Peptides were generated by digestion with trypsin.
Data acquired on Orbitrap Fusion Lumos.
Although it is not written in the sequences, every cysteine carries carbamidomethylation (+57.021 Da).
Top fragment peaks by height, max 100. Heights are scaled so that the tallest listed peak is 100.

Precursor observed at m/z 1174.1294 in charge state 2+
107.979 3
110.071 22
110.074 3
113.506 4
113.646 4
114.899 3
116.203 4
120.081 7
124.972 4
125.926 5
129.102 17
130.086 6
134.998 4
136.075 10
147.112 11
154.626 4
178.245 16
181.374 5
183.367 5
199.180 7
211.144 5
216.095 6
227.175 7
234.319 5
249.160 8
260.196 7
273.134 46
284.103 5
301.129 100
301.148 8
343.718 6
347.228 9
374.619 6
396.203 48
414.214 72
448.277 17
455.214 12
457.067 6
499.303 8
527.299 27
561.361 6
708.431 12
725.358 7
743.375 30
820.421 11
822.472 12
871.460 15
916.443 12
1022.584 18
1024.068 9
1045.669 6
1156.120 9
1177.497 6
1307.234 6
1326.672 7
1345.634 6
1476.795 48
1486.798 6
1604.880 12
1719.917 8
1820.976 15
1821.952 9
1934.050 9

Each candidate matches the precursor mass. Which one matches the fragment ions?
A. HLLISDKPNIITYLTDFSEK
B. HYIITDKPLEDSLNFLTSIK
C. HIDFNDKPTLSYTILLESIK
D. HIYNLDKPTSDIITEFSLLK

B (HYIITDKPLEDSLNFLTSIK).

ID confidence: 99%
Annotation:
imm H: 110.071
imm F: 120.081
y1-H2O: 129.102
y1-NH3: 130.086
imm Y: 136.075
y1: 147.112
int. II-CO: 199.180
int. PL: 211.144
int. II: 227.175
y2: 260.196
a2: 273.134
b2: 301.129
y3: 347.228
b3-H2O: 396.203
b3: 414.214
y4: 448.277
int. PLED: 455.214
a4: 499.303
b4: 527.299
y5: 561.361
y6: 708.431
b6-H2O: 725.358
b6: 743.375
b14²⁺: 820.421
y7: 822.472
b7: 871.460
y9: 1022.584
y18²⁺: 1024.068
y13: 1476.795
y14: 1604.880
y15: 1719.917
y16: 1820.976
y17: 1934.050